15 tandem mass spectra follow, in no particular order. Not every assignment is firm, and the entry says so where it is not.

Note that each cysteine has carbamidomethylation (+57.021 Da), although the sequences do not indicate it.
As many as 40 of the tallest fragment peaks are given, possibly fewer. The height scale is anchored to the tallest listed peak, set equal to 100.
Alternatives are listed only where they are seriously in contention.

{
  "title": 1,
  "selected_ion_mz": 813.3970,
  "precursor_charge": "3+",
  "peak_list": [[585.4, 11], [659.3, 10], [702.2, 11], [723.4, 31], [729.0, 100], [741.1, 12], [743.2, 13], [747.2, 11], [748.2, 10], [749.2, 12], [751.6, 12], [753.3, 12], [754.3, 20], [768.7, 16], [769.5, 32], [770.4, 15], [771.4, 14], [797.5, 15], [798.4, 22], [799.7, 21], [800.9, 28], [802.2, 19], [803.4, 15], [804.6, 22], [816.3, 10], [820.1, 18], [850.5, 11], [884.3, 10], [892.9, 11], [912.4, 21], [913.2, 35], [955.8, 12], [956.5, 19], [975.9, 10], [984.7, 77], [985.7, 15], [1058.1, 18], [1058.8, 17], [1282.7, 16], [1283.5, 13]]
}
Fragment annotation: none
Suggested sequence: no reliable match

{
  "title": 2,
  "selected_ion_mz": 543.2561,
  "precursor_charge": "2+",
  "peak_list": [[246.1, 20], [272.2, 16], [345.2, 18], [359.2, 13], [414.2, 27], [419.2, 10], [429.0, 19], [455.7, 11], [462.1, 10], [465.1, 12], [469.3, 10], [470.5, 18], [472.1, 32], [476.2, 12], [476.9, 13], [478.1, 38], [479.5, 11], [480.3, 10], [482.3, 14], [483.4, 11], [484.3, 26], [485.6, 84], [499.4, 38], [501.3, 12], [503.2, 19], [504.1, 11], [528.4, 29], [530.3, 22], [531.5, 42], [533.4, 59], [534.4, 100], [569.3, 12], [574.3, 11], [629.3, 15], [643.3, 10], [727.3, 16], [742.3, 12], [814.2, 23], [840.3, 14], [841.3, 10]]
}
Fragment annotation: 345.2 is y3, 727.3 is y6, 840.3 is y7, 478.1 is y8++, 246.1 is b2, 359.2 is b3, 574.3 is b5, 414.2 is y4-H3PO4, 629.3 is y6-H3PO4, 742.3 is y7-H3PO4, 643.3 is b6-H3PO4, 534.4 is precursor-H2O++
Suggested sequence: MNLSKS(ph)PTK
ID confidence: 95%
Modified residues: phosphorylation on S6
Elemental formula: C42H77N12O17PS
Bonds covered: 5 of 8

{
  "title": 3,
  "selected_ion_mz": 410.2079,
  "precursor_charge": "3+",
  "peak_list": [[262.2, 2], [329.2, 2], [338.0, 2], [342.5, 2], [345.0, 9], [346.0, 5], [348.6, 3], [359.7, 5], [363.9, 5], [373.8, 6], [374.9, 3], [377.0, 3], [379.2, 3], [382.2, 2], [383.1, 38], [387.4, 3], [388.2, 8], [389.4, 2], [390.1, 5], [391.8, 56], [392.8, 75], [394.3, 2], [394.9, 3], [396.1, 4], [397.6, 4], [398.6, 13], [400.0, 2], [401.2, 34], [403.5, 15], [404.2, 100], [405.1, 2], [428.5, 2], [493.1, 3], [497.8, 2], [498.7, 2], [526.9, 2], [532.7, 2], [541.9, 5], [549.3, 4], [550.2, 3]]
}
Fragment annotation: 391.8 is b6-H2O++, 401.2 is y7++ or b6++, 404.2 is precursor-H2O+++
Suggested sequence: FS(ph)LERSKPGK
ID confidence: 60%
Close rivals: FSLERS(ph)KPGK (30%)
These differ only in where the modification sits.

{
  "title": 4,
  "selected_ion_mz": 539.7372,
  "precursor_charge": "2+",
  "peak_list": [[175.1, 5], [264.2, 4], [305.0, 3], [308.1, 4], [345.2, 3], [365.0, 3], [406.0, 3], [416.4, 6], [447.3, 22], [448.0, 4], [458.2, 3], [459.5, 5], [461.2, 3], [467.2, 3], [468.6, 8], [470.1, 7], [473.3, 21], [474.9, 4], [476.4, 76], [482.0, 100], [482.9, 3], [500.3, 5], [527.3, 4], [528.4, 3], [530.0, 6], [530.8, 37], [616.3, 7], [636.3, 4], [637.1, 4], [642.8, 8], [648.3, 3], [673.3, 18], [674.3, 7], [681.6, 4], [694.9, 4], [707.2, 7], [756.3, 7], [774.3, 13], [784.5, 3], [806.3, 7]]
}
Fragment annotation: 175.1 is y1, 345.2 is y3, 616.3 is y6, 673.3 is y7, 774.3 is y8, 305.0 is b2, 406.0 is b3, 756.3 is y8-H2O, 447.3 is y9-H2O++, 308.1 is b3-H3PO4, 365.0 is b4-H3PO4, 636.3 is b7-H3PO4, 707.2 is b8-H3PO4, 806.3 is b9-H3PO4, 530.8 is precursor-H2O++, 674.3 is y7 M+1
Suggested sequence: S(ph)HTGEAAAVR
ID confidence: 98%
Modified residues: phosphorylation on S1
Elemental formula: C40H68N15O18P
Bonds covered: 5 of 9

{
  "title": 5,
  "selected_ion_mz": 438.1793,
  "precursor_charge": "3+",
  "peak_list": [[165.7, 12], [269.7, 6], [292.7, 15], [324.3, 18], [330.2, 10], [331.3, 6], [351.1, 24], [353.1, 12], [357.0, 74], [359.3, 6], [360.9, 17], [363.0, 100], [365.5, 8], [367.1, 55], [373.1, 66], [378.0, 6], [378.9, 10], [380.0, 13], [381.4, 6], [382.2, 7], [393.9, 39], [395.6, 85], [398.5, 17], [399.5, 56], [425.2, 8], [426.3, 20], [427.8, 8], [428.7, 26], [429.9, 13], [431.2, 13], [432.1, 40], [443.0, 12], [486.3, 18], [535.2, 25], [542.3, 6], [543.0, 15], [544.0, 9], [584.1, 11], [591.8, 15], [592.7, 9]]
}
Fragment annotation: 427.8 is y7++, 395.6 is b6++, 584.1 is b9++, 426.3 is y4-H3PO4, 378.9 is y7-H3PO4++, 486.3 is b8-H3PO4++, 431.2 is a3, 535.2 is b8++ or b9-H3PO4++, 432.1 is precursor-H2O+++
Suggested sequence: S(ph)YKSNELS(ph)PK
ID confidence: 65%
Close rivals: SYKS(ph)NELS(ph)PK (15%); SY(ph)KSNELS(ph)PK (5%)
These differ only in where the modification sits.

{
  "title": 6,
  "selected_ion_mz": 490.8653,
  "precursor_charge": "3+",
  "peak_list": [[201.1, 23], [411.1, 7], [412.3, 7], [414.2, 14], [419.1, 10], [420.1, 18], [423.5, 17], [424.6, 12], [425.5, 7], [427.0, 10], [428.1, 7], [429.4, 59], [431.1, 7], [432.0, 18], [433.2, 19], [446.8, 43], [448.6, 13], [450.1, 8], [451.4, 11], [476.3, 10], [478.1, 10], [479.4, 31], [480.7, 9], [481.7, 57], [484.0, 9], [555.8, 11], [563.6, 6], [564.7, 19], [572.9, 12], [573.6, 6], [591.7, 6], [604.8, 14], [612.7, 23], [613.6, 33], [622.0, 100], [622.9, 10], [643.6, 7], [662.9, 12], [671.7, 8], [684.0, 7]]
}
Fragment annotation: none
Suggested sequence: unassigned

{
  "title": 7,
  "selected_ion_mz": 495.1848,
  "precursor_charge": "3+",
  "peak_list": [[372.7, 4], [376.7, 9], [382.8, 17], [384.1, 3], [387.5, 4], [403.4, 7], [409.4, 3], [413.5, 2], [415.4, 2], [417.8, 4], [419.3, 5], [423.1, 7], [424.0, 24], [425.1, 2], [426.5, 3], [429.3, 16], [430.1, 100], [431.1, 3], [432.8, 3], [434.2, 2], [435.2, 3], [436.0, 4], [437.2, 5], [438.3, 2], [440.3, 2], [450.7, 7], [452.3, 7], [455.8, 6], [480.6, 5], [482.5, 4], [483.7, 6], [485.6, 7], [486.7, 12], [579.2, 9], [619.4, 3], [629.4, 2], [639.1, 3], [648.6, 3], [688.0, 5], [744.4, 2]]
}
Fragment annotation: none
Suggested sequence: no confident match

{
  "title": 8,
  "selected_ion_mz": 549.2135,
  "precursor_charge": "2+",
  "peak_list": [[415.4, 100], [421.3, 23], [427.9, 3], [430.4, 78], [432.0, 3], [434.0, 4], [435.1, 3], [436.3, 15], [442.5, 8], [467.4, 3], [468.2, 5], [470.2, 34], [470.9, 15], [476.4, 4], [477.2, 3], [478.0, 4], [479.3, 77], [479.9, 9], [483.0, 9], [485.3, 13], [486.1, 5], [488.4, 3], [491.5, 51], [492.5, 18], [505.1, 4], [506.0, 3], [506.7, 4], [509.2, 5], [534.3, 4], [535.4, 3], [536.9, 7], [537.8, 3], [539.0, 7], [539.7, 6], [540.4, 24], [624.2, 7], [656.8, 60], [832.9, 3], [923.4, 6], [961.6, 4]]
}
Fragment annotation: 430.4 is y3, 923.4 is b7, 470.9 is b4-H3PO4, 540.4 is precursor-H2O++
Suggested sequence: M(ox)SS(ph)S(ph)VVRR
ID confidence: 35%
Close rivals: M(ox)S(ph)SS(ph)VVRR (30%); M(ox)S(ph)S(ph)SVVRR (30%)
These differ only in where the modification sits.

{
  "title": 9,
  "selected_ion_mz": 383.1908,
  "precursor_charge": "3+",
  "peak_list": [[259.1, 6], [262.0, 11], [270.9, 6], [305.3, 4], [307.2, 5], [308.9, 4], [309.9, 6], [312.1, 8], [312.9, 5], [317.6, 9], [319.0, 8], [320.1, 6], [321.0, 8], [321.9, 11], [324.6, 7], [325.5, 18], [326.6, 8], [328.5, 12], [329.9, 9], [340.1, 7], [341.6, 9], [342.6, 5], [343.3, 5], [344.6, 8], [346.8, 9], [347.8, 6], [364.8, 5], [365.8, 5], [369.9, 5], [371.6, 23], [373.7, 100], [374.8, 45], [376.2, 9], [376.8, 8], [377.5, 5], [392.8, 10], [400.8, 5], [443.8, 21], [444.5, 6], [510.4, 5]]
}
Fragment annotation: 262.0 is y2, 373.7 is y6++, 443.8 is b7++
Suggested sequence: FS(ph)SKIRSSR
ID confidence: 55%
Close rivals: FSS(ph)KIRSSR (10%)
These differ only in where the modification sits.

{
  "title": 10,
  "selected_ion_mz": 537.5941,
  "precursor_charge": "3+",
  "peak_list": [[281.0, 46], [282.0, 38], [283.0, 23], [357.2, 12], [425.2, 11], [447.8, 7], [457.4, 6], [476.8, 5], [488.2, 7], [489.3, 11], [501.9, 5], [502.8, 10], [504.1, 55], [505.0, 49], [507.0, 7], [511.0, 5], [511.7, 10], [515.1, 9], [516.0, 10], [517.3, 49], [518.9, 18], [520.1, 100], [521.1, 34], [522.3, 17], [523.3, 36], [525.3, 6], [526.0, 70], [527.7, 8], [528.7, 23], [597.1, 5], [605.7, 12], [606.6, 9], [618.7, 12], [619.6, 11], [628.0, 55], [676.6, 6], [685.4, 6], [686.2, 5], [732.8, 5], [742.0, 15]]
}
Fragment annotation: none
Suggested sequence: unassigned

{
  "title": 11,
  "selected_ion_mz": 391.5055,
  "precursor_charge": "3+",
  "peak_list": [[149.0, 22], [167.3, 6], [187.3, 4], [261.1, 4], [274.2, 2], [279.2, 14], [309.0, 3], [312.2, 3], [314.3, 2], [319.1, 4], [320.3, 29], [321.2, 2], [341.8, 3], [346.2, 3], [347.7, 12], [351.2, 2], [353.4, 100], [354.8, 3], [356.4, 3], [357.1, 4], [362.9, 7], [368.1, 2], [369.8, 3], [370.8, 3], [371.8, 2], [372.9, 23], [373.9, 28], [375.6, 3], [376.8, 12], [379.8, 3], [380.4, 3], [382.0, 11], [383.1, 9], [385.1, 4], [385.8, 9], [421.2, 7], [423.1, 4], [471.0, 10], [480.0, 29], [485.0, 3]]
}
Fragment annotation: none
Suggested sequence: not identified

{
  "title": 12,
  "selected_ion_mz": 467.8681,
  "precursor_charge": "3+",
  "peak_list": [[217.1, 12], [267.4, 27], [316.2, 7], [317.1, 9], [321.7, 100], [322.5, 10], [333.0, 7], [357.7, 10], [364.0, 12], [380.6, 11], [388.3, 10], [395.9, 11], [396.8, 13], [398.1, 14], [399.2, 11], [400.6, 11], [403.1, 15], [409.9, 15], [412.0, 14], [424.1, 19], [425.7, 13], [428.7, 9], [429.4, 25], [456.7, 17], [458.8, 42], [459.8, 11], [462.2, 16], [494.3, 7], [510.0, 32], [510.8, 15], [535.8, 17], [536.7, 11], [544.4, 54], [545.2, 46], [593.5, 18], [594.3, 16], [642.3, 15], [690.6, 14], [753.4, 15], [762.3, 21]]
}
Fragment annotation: none
Suggested sequence: unidentified

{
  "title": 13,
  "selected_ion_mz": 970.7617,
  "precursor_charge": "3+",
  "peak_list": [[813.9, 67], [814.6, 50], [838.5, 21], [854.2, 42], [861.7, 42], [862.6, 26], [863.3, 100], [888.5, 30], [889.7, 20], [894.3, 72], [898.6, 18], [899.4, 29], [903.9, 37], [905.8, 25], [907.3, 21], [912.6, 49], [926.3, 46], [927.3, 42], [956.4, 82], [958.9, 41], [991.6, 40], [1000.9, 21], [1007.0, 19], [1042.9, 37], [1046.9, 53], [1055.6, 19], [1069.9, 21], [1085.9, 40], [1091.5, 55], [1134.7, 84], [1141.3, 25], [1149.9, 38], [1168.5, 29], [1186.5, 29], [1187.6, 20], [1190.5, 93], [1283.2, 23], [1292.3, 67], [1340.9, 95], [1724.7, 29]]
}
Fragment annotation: none
Suggested sequence: no confident match

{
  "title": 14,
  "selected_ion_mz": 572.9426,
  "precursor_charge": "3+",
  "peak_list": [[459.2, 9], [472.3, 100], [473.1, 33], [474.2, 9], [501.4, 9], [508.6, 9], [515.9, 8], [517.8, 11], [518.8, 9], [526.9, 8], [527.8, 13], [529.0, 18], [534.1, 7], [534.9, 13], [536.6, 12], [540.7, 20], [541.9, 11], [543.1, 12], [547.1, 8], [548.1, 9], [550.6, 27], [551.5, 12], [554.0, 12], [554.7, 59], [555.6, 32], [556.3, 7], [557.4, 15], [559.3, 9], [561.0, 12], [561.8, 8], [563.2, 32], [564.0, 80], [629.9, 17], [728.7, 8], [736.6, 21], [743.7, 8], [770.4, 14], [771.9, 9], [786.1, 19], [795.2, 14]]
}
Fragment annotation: 559.3 is y5, 770.4 is y7, 629.9 is y11++, 795.2 is y14++, 459.2 is b4, 556.3 is b5, 736.6 is b13++, 786.1 is b14++ or y14-H2O++, 540.7 is precursor-H3PO4+++
Suggested sequence: KCAVPHSS(ph)PNLAEVK
ID confidence: 80%
Close rivals: KCAVPHS(ph)SPNLAEVK (20%)
These differ only in where the modification sits.

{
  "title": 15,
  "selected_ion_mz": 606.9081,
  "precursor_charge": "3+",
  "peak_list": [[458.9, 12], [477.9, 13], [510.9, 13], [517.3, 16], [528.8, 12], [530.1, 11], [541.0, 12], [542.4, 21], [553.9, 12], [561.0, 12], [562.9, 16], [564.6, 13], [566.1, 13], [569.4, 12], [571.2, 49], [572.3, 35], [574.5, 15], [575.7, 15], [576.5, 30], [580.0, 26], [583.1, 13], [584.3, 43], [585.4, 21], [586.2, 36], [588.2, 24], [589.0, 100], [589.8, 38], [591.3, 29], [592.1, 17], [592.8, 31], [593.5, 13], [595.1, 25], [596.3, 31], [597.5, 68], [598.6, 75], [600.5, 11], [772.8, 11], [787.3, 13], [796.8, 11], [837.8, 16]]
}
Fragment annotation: none
Suggested sequence: no peptide assigned

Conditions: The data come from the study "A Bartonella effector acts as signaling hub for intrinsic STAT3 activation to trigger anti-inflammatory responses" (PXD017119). The sample comes from Mus musculus. Mouse dendritic-like JAWS II cells were induced to express GFP-fused Bartonella henselae effector BepD constructs. Phosphoproteomics was used to identify signaling changes, including STAT3 stimulation. What were the spectra measured on? LTQ Orbitrap Elite. Expect fragment mass errors of up to 0.5 m/z.